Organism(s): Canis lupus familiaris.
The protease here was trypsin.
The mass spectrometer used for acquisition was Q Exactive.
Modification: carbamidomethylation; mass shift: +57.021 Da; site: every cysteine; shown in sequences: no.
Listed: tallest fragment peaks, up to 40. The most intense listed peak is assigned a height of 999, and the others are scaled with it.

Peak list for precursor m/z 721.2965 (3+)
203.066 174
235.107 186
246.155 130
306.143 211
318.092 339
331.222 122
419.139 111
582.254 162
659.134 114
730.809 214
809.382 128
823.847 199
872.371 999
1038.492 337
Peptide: SDDTPWCSTTADYDTDRR (0.90)
Mods: only the fixed ones | Chemical formula: C87H128N26O37S | Explained intensity: 63% | Bonds covered: 6 of 17 | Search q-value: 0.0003 | Residues whose order the peaks leave open: S1-D2, C7-D16
Ion assignments: 203.066 -> b2, 318.092 -> b3, 331.222 -> y2, 419.139 -> b4, 730.809 -> y12^2+, 823.847 -> y13^2+, 872.371 -> y14^2+